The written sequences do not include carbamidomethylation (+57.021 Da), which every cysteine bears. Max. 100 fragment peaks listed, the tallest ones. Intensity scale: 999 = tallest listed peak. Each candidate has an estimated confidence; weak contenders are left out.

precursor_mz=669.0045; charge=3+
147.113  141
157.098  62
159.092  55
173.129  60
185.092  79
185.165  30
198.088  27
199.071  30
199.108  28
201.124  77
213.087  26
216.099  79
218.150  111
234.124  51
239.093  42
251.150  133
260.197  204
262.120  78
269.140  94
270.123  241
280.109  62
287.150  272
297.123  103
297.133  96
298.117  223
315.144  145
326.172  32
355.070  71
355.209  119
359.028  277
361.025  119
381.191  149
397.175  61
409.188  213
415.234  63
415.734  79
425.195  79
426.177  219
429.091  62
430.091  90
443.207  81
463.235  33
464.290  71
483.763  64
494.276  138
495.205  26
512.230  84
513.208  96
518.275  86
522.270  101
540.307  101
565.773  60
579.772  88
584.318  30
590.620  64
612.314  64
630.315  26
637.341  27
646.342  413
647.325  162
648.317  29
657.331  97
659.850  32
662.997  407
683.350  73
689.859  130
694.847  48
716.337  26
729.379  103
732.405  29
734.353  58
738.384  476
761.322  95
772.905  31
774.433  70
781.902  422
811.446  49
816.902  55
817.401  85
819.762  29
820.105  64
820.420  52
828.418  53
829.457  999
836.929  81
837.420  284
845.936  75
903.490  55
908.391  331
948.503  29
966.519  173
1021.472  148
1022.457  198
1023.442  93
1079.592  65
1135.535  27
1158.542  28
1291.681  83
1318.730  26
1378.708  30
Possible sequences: {"QWQSPSPDLHPTIYHAK": "almost certain"}
Mods: none; Chemical formula: C92H133N25O26; Monoisotopic mass: 2003.9854 Da; Bond coverage: 13 of 16; Source protein: Cytosolic carboxypeptidase 1 (AGTPBP1, Q9UPW5); Protein's organism: Homo sapiens; Measured neutral mass: 2003.992 Da
Interpreted peaks: 147.11 = y1, 218.15 = y2, 355.21 = y3, 518.28 = y4, 732.41 = y6, 829.46 = y7, 415.23 = y7 2+, 966.52 = y8, 483.76 = y8 2+, 1079.59 = y9, 540.31 = y9 2+, 1291.68 = y11, 646.34 = y11 2+, 1378.71 = y12, 689.86 = y12 2+, 738.38 = y13 2+, 781.90 = y14 2+, 845.94 = y15 2+, 315.14 = b2, 443.21 = b3, 201.12 = y2-NH3, 811.45 = y7-H2O, 948.50 = y8-H2O, 637.34 = y11-H2O 2+, 729.38 = y13-H2O 2+, 772.91 = y14-H2O 2+, 836.93 = y15-H2O 2+, 837.42 = y15-NH3 2+, 297.13 = b2-H2O, 298.12 = b2-NH3, 425.20 = b3-H2O, 426.18 = b3-NH3, 512.23 = b4-H2O, 513.21 = b4-NH3, 908.39 = b8-H2O, 1021.47 = b9-H2O, 1022.46 = b9-NH3, 1158.54 = b10-H2O, 579.77 = b10-H2O 2+, 816.90 = b14-H2O 2+, 817.40 = b14-NH3 2+, 287.15 = a2, 663.00 = parent-H2O 3+, 157.10 = internal-SP-CO, 185.09 = internal-SP, 198.09 = internal-QS-H2O, 199.11 = internal-PT, 213.09 = internal-PD, 216.10 = internal-QS, 251.15 = internal-LH, 326.17 = internal-PDL, 397.18 = internal-PSPD, 612.31 = internal-PTIYH, 683.35 = internal-PTIYHA, 159.09 = immonium W

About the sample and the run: Species sampled: Homo sapiens. Experimental condition: strain: HEK293T; material: cells. The peptides come from proteins digested with trypsin. Fragmentation type: HCD.